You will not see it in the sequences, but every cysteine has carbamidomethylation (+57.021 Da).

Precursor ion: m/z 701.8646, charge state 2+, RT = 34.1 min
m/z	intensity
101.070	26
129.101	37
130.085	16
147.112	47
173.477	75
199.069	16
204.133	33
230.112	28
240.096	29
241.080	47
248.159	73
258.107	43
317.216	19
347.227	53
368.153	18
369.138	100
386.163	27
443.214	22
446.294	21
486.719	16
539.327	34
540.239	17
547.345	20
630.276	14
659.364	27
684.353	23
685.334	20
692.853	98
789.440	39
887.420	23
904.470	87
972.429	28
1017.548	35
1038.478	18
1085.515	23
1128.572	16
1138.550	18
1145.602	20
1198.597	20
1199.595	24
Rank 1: QEQIDNQTVVTK
How sure: near certain, 99%
Mods: none
Chemical formula: C58H99N17O23
Mass error: +3.3 ppm
Share of listed intensity explained: 66%
Bonds covered: 9 of 11
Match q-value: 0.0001
Measured neutral mass: 1401.715 Da
Residues the ladder does not order: Q1-E2, N6-Q7
Fragment annotation:
m/z 101.070: a1+
m/z 129.101: y1-H2O+
m/z 130.085: y1-NH3+
m/z 147.112: y1+
m/z 230.112: a2+
m/z 240.096: b2-H2O+
m/z 241.080: b2-NH3+
m/z 248.159: y2+
m/z 258.107: b2+
m/z 347.227: y3+
m/z 368.153: b3-H2O+
m/z 369.138: b3-NH3+
m/z 386.163: b3+
m/z 446.294: y4+
m/z 547.345: y5+
m/z 692.853: precursor-H2O++
m/z 789.440: y7+
m/z 904.470: y8+
m/z 1017.548: y9+
m/z 1038.478: b9-H2O+
m/z 1128.572: y10-NH3+
m/z 1145.602: y10+

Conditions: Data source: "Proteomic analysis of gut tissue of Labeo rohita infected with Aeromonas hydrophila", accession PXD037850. Species of origin: Labeo rohita. Sample conditions: material: intestine tissue; treatment: vehicle (PBS injection); time: 48 hours post infection. The proteins underwent trypsin digestion. Measured on Orbitrap Fusion (HCD).